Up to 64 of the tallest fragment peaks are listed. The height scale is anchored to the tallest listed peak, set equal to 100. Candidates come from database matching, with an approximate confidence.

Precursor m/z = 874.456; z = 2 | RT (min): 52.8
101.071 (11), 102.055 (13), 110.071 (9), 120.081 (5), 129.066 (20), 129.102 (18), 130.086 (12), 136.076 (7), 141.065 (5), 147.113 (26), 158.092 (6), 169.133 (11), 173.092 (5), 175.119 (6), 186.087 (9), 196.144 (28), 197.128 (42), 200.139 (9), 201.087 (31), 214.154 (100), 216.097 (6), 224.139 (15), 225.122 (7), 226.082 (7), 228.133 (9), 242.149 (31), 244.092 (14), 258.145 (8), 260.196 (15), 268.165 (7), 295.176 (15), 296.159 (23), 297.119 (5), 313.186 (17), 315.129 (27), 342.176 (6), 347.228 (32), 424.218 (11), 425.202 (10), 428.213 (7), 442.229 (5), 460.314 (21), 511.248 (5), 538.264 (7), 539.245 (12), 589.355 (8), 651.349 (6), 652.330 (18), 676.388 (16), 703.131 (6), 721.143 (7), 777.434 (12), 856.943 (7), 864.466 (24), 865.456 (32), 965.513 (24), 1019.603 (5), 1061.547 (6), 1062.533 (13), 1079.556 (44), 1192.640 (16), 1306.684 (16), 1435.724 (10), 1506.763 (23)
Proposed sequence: QIAENLNTSTSELSLK
Probability correct: 99%
Taxon: Drosophila melanogaster
Observed mass: 1746.897 Da
Order not shown by the fragments: Q1-I2
Peak annotations: 101.071 [a1]; 102.055 [immonium E]; 129.102 [y1-18]; 130.086 [y1-17]; 147.113 [y1]; 173.092 [int. AE-28]; 200.139 [int. NL-28]; 201.087 [int. AE]; 214.154 [a2]; 216.097 [int. NT]; 224.139 [b2-18]; 225.122 [b2-17]; 226.082 [int. EN-18]; 228.133 [int. NL]; 242.149 [b2]; 244.092 [int. EN]; 260.196 [y2]; 295.176 [b3-18]; 296.159 [b3-17]; 297.119 [int. AEN-18]; 313.186 [b3]; 315.129 [int. AEN]; 342.176 [int. NLN]; 347.228 [y3]; 424.218 [b4-18]; 425.202 [b4-17]; 428.213 [int. IAEN]; 442.229 [b4]; 460.314 [y4]; 538.264 [b5-18]; 539.245 [b5-17]; 589.355 [y5]; 651.349 [b6-18]; 652.330 [b6-17]; 676.388 [y6]; 777.434 [y7]; 864.466 [y8]; 865.456 [precursor-18^2]; 965.513 [y9]; 1061.547 [y10-18]; 1062.533 [y10-17]; 1079.556 [y10]; 1192.640 [y11]; 1306.684 [y12]; 1435.724 [y13]; 1506.763 [y14]

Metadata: Sample organism: Drosophila melanogaster. Peptides were generated by digestion with trypsin. Which instrument and fragmentation? Q Exactive and HCD.